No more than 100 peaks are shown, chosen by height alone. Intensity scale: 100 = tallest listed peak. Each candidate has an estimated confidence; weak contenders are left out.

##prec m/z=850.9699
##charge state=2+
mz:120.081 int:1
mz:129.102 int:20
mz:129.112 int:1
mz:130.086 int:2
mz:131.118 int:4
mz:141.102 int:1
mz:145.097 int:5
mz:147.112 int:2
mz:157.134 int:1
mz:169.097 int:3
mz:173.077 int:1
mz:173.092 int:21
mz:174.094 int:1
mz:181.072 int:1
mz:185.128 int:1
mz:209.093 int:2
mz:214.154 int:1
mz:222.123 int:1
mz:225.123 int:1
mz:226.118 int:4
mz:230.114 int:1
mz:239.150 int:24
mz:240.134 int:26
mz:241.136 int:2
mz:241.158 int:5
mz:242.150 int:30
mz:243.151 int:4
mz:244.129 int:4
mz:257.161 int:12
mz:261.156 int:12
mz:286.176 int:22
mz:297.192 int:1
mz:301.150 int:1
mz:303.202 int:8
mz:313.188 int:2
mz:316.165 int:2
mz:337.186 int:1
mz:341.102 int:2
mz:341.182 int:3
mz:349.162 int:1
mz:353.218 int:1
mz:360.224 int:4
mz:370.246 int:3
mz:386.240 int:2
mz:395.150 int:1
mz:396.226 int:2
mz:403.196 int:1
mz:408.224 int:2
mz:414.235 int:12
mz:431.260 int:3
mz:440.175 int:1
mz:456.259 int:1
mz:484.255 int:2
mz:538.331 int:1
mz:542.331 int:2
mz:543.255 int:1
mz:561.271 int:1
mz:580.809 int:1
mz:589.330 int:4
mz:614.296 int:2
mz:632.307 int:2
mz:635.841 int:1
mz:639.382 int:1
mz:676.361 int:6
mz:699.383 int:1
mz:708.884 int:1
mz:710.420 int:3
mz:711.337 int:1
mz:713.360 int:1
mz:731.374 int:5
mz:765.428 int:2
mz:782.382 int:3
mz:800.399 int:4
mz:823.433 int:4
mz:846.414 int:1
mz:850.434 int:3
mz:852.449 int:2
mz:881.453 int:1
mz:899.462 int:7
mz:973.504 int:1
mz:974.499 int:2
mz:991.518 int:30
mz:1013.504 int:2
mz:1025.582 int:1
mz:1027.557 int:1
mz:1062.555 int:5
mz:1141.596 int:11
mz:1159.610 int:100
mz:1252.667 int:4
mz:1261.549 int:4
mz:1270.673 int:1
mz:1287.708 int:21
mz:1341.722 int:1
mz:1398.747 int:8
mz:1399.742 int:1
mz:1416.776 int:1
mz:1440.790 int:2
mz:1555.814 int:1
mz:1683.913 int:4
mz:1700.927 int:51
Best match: TAIQKPAPAFSGTAVNK (99%)
PTMs: none | Formula: C76H125N21O23 | Mass error: -0.3 ppm | Bond coverage: 13 of 16 | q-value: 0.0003 | Organism: Nematostella vectensis
Peak assignments:
- 120.081: imm(F)
- 129.102: y1-H2O+
- 130.086: y1-NH3+
- 141.102: int. PA-CO
- 145.097: a2+
- 147.112: y1+
- 157.134: int. AI-CO
- 169.097: int. PA
- 173.092: b2+
- 174.094: b2+ iso1
- 185.128: int. AI
- 214.154: int. IQ-CO
- 230.114: int. GTA
- 240.134: int. APA
- 241.136: int. APA iso1
- 242.150: int. IQ
- 243.151: int. IQ iso1
- 244.129: y2-NH3+
- 257.161: int. QK
- 261.156: y2+
- 286.176: b3+
- 297.192: int. KPA
- 313.188: int. AIQ
- 316.165: int. PAF
- 337.186: int. PAPA
- 360.224: y3+
- 370.246: int. IQK
- 386.240: a4+
- 396.226: b4-H2O+
- 403.196: int. PAFS
- 414.235: b4+
- 431.260: y4+
- 484.255: int. PAPAF
- 542.331: b5+
- 589.330: y6+
- 635.841: b13++
- 639.382: b6+
- 676.361: y7+
- 699.383: y14-H2O++
- 710.420: b7+
- 823.433: y8+
- 973.504: y10-H2O+
- 974.499: y10-NH3+
- 991.518: y10+
- 1025.582: b10+
- 1062.555: y11+
- 1141.596: y12-H2O+
- 1159.610: y12+
- 1252.667: b13-H2O+
- 1270.673: b13+
- 1287.708: y13+
- 1341.722: b14+
- 1398.747: y14-NH3+
- 1399.742: y14-NH3+ iso1
- 1440.790: b15+
- 1700.927: precursor+

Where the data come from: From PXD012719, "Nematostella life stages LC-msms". organism=Nematostella vectensis. Eggs dejellied with cysteine; lysis in 8 M urea/ammonium bicarbonate, DTT/iodoacetamide, trypsin digestion, C18 StageTip desalting; nanoUHPLC 180-min gradient on 50 cm PepMap C18, Q Exactive Plus, data-dependent top-15 HCD. The digesting enzyme was trypsin. The software merged each recognised isotope cluster into one peak at charge 1.